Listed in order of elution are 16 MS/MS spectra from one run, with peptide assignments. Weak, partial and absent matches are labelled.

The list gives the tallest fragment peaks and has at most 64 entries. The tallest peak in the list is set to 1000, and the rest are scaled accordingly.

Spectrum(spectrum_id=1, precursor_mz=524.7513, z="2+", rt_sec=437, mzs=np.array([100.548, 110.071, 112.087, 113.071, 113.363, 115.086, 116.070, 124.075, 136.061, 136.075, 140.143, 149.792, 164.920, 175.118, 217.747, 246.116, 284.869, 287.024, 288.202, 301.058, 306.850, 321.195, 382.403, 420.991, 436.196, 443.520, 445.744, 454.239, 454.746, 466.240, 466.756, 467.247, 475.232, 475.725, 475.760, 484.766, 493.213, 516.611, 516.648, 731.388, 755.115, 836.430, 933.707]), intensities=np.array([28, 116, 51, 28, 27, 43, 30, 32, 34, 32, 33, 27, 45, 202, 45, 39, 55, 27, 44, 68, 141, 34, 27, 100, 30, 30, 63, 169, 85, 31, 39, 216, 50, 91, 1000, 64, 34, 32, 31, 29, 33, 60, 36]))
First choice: no confident match

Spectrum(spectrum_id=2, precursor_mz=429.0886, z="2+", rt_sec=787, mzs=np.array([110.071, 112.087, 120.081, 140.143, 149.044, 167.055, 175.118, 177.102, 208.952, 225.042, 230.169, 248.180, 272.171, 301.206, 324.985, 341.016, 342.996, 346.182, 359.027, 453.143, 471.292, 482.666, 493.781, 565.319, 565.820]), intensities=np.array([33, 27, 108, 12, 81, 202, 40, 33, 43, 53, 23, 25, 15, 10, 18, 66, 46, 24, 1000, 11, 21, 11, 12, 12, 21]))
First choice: no reliable match

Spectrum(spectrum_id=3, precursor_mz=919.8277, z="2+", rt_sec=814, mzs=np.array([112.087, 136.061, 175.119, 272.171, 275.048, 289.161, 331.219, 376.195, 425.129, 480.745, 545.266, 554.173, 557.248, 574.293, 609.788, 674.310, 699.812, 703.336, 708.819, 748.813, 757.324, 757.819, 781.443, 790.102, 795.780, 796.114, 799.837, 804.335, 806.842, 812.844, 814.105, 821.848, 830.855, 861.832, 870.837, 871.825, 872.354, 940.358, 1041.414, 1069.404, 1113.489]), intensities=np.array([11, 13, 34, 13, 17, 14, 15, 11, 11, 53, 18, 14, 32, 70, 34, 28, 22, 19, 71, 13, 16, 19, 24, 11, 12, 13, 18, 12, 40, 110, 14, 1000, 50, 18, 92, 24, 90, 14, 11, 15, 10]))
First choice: (+42.01)-S(+79.97)DS(+79.97)EEETREPTSGGR
Posterior probability: 0.90
Annotated peaks:
ion	m/z
R-NH3 immonium	112.087
y1	175.119
y3	289.161
y4	376.195
y9(2+)	480.745
y10(2+)	545.266
y6	574.293
y11(2+)	609.788
y12(2+)	674.310
y7	703.336
y13-H3PO4(2+)	708.819
prec-H3PO4(2+)	870.837

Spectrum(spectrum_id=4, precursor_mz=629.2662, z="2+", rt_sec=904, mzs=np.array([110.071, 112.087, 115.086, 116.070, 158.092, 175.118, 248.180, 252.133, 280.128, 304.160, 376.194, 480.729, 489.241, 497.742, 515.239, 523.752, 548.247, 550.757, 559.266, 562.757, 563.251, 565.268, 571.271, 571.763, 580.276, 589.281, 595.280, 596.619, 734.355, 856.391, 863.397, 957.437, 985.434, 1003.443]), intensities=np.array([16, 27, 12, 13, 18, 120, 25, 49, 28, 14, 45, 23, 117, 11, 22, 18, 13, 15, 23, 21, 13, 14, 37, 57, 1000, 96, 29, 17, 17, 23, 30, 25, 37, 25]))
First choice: unidentified

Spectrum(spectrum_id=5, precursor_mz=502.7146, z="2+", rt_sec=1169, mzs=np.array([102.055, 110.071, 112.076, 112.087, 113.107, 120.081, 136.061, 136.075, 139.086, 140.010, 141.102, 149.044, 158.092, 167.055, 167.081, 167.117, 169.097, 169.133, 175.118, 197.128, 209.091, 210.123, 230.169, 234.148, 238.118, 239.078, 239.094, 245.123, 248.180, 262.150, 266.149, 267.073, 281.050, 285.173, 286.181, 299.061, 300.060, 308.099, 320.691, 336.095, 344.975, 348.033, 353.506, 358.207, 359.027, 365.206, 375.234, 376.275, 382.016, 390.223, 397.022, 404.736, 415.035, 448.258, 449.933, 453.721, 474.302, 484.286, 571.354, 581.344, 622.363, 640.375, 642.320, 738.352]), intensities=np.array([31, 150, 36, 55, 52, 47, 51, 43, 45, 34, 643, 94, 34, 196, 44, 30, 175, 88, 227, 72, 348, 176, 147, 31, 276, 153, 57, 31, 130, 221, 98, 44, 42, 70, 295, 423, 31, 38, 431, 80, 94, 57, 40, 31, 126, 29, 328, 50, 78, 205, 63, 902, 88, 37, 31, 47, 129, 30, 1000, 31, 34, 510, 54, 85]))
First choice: no confident match

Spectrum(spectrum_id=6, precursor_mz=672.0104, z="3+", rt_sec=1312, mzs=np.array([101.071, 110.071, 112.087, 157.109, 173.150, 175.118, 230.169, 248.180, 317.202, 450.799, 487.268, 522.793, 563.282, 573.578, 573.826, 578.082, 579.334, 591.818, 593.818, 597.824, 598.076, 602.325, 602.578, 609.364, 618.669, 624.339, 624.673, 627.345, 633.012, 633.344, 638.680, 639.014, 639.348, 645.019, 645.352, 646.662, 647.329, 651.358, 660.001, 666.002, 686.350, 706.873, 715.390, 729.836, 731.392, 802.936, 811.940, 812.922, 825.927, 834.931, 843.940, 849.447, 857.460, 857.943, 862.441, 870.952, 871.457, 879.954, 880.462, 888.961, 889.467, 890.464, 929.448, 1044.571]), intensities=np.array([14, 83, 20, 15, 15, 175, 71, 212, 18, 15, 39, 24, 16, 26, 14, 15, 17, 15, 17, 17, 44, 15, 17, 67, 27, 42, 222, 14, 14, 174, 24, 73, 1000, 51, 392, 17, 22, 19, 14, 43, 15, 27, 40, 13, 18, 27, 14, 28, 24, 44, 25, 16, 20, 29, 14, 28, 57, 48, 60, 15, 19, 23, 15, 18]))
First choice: (+229.16)-M(+15.99)RQGGGPMPDGVVPSQR
Posterior probability: 0.15
Close rivals: (+229.16)-MRQGGGPM(+15.99)PDGVVPSQR, probability 0.15
The doubt is over which residue is modified.
Annotated peaks (best match):
ion	m/z
Q immonium	101.071
R-NH3 immonium	112.087
y1-H2O	157.109
y1	175.118
tag ion	230.169
y4	487.268
prec-H2O(3+)	666.002
b14(2+)	812.922
y8	857.460

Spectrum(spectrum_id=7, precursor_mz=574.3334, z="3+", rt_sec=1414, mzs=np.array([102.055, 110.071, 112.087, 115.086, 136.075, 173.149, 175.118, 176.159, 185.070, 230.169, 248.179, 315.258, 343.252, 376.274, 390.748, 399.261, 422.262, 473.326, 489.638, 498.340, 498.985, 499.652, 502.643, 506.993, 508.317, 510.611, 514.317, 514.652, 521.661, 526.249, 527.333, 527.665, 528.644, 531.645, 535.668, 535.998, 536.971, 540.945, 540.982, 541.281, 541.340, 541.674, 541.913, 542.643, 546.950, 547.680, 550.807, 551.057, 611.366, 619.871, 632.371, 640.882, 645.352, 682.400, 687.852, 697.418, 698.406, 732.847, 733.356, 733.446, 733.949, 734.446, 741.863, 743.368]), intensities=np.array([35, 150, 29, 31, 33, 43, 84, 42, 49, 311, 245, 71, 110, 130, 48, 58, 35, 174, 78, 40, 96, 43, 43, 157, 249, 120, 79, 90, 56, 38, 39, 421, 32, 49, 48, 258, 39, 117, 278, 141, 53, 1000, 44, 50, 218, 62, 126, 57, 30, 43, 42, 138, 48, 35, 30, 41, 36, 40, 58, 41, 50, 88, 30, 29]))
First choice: none found

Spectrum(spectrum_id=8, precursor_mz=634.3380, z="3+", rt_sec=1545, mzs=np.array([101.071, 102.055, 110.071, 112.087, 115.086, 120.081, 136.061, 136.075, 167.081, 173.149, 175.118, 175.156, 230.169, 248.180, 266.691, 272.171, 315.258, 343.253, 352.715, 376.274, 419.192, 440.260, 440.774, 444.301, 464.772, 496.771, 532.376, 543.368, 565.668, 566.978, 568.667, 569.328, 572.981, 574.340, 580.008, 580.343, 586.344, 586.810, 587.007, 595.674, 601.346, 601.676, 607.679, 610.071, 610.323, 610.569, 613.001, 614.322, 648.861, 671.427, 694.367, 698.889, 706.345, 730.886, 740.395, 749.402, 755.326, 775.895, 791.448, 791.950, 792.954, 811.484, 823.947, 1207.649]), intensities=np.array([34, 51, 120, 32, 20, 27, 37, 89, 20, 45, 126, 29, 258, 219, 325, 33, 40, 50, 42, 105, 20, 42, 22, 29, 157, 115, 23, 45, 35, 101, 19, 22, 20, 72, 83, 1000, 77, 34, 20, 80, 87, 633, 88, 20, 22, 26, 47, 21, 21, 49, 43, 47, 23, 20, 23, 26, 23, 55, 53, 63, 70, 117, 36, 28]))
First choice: (+229.16)-ITVQAS(+79.97)PTM(+15.99)DK(+229.16)R
Posterior probability: 0.75
Annotated peaks:
ion	m/z
Q immonium	101.071
R-NH3 immonium	112.087
y1	175.118
tag ion	230.169
y2(2+)	266.691
a1	315.258
b1	343.253
b2	444.301
y6-CH4SO(2+)	464.772
y6(2+)	496.771
y2	532.376
b3	543.368
prec-H3PO4(3+)	601.676
prec-CH4SO(3+)	613.001
b4	671.427
y11-H3PO4(2+)	730.886
b6-H3PO4	811.484

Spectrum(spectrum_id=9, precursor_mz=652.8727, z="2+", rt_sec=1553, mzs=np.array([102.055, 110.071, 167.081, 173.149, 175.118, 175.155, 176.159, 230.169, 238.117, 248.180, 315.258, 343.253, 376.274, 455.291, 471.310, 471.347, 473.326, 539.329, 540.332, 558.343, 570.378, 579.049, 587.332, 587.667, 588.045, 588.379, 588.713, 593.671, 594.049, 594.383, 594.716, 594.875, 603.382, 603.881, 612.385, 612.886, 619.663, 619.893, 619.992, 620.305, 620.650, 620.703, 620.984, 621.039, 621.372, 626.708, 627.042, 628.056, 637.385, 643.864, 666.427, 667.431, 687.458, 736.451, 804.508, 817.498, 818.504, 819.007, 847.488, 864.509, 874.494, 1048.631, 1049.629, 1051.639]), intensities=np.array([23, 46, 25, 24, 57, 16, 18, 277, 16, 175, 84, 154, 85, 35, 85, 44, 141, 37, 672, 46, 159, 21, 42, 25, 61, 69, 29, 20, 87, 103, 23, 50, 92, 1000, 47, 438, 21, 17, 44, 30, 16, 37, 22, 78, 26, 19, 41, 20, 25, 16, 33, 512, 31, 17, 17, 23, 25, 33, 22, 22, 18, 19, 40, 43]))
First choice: (+229.16)-IQS(+79.97)PPPK(+229.16)
Posterior probability: 0.95
Annotated peaks:
ion	m/z
tag ion	230.169
a1	315.258
b1	343.253
y1	376.274
b2	471.310
y2	473.326
b3-H3PO4	540.332
y3	570.378
prec-H3PO4(2+)	603.881
b4-H3PO4	637.385
prec-H2O(2+)	643.864
y4	667.431
y5-H3PO4	736.451
y6-H3PO4	864.509

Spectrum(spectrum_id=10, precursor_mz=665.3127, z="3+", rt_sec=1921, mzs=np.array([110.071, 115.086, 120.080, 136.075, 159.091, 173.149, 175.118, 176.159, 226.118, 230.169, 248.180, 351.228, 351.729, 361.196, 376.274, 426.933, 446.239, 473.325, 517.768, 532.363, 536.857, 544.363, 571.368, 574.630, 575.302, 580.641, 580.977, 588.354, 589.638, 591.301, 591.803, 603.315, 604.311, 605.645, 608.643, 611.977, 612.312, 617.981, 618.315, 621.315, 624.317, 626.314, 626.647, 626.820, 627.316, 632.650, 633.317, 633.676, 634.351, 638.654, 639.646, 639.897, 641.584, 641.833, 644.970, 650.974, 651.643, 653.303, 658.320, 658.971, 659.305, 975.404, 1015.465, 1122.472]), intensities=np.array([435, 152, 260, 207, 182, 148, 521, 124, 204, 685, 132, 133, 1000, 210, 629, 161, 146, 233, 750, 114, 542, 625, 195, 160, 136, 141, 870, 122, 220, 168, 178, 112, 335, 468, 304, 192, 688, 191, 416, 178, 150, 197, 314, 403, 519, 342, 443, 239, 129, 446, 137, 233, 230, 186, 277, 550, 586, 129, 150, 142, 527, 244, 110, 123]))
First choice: none found

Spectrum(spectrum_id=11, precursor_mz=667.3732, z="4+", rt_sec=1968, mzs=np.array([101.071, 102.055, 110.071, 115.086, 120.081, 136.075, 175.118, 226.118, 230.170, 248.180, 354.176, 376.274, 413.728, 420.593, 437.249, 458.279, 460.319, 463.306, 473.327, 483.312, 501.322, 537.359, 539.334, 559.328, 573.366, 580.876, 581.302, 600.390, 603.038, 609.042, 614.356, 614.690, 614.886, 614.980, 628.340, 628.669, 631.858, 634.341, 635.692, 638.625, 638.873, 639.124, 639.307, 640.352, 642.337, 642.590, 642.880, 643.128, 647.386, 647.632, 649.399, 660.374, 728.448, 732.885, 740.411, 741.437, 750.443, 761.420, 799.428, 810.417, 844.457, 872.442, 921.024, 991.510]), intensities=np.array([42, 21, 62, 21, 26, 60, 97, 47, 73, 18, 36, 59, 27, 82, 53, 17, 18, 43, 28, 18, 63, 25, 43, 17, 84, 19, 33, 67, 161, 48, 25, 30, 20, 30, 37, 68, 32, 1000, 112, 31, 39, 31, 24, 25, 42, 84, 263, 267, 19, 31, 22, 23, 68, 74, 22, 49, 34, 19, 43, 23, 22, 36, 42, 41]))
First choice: (+229.16)-VATVQPQSSIS(+79.97)PRPTLRPPVAR
Posterior probability: 0.40
Close rivals: (+229.16)-VATVQPQS(+79.97)SISPRPTLRPPVAR, probability 0.15; (+229.16)-VATVQPQSS(+79.97)ISPRPTLRPPVAR, probability 0.15; (+229.16)-VATVQPQSSISPRPT(+79.97)LRPPVAR, probability 0.10
The doubt is over which residue is modified.
Annotated peaks (best match):
ion	m/z
Q immonium	101.071
y1	175.118
tag ion	230.170
y11(3+)	420.593
a3	473.327
b3-H2O	483.312
b3	501.322
y5	539.334
b4	600.390
prec-H3PO4(4+)	642.880
prec-H3PO4(4+) M+1	643.128
b5	728.448
y13-H2O(2+)	761.420
y17-H3PO4(2+)	921.024

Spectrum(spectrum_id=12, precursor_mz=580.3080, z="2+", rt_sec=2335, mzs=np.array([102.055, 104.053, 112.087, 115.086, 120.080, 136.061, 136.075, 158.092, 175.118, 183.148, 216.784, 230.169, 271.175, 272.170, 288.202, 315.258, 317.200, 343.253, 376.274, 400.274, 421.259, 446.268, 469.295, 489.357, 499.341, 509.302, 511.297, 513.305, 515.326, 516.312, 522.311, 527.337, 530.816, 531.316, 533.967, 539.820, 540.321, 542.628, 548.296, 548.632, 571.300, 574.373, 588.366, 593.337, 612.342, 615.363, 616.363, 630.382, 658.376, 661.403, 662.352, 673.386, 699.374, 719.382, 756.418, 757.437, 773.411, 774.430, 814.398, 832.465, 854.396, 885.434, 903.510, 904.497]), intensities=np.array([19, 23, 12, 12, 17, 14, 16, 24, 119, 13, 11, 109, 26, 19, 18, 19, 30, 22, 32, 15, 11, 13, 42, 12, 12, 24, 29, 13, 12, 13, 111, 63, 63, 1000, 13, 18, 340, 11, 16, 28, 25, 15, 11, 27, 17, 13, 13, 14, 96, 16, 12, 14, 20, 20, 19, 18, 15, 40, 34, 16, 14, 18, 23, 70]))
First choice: (+229.16)-LGS(+79.97)FGTIR
Posterior probability: 0.98
Annotated peaks:
ion	m/z
R-NH3 immonium	112.087
F immonium	120.080
y1-NH3	158.092
y1	175.118
tag ion	230.169
y2-NH3	271.175
y2	288.202
a1	315.258
b1	343.253
b2	400.274
y4	446.268
b3-H3PO4	469.295
prec-H3PO4(2+)	531.316
prec-H2O(2+)	571.300
y5	593.337
b4-H3PO4	616.363
b5-H3PO4	673.386
y7-H3PO4	719.382
b6-H3PO4	774.430
b6-H2O	854.396

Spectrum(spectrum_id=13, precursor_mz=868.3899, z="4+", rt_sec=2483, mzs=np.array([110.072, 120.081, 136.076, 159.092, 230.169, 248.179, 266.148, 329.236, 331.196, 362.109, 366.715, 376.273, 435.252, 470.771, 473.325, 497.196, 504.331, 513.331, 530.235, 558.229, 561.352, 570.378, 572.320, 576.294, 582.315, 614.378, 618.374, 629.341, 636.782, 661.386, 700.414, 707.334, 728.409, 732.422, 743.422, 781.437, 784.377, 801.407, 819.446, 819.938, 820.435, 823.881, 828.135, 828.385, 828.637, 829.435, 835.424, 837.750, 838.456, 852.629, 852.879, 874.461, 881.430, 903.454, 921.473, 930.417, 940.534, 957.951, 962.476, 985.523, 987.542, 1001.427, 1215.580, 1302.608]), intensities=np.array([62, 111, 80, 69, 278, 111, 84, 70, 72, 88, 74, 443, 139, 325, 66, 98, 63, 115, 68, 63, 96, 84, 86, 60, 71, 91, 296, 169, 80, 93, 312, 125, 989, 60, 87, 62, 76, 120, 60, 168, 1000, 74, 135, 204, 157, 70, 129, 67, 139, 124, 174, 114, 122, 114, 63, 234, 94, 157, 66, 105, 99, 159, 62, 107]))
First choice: (+229.16)-ESC(+57.02)FMC(+57.02)RQC(+57.02)GMS(+79.97)FPDGSQLRDHVK(+229.16)
Posterior probability: 0.20
Close rivals: (+229.16)-NTHGPGM(+15.99)SMNWPQFEEWS(+79.97)PEANRSISR, probability 0.10; (+229.16)-NTHGPGMSM(+15.99)NWPQFEEWS(+79.97)PEANRSISR, probability 0.10
Annotated peaks (best match):
ion	m/z
H immonium	110.072
F immonium	120.081
tag ion	230.169
y1	376.273

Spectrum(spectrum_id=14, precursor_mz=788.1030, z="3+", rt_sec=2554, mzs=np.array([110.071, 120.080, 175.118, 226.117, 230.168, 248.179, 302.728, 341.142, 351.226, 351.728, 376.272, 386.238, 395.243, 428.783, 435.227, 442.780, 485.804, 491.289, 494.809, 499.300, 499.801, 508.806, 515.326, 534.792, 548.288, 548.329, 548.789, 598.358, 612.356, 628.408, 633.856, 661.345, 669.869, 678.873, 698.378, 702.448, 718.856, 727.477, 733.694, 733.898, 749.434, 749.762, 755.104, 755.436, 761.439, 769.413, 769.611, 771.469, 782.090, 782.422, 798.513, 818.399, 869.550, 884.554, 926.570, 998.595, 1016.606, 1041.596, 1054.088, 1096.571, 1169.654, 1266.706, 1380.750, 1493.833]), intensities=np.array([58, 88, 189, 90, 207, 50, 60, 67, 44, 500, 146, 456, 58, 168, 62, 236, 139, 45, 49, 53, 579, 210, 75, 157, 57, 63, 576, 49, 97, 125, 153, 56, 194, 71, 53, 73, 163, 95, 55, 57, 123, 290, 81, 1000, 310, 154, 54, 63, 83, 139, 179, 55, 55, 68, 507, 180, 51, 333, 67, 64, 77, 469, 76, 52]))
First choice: unassigned

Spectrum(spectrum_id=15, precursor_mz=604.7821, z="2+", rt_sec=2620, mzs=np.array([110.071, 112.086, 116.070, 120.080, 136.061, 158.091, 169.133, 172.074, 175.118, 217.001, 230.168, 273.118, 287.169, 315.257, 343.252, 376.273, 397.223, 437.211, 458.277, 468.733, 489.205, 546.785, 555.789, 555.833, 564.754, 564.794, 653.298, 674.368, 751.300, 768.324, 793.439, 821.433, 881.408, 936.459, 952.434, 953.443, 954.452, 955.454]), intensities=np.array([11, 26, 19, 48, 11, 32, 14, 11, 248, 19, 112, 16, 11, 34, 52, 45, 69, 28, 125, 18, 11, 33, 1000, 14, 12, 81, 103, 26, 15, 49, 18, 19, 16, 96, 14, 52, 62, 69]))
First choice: (+229.16)-IDFS(+79.97)FDR
Posterior probability: 0.80
Annotated peaks:
ion	m/z
R-NH3 immonium	112.086
F immonium	120.080
y1-NH3	158.091
y1	175.118
tag ion	230.168
y2-NH3	273.118
a1	315.257
b1	343.252
y3	437.211
b2	458.277
prec-H3PO4(2+)	555.789
y5-H3PO4	653.298
b4-H3PO4	674.368
y6-H3PO4	768.324
b5-H3PO4	821.433
b6-H3PO4	936.459

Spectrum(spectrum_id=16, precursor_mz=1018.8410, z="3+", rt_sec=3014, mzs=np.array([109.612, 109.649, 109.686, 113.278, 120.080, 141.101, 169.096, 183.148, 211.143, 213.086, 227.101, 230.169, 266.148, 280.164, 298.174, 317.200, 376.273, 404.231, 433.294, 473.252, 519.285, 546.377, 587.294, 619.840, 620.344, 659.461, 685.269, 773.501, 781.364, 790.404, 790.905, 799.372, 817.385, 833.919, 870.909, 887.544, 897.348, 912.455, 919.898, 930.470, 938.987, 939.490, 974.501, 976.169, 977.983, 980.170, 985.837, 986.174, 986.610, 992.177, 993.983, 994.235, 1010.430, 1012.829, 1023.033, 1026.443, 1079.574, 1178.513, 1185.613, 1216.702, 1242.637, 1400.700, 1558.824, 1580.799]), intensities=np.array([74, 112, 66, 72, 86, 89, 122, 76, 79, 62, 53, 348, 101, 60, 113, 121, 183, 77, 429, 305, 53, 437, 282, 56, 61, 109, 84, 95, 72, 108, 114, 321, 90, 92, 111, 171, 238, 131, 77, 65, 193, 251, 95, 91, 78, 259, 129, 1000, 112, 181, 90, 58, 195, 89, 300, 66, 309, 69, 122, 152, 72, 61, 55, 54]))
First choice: unidentified

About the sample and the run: The analysed material came from Danio rerio. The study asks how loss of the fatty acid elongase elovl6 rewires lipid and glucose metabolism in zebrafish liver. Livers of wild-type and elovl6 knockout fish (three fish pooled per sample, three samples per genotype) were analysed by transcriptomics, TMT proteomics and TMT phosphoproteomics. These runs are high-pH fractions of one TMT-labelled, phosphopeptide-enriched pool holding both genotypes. Recorded for this sample: material: liver; extract: IMAC phosphopeptide enrichment; tmt mix: wild type and elovl6 knockout livers. Proteolytic enzyme: trypsin. Spectra were acquired by HCD fragmentation; the instrument was Q Exactive Plus.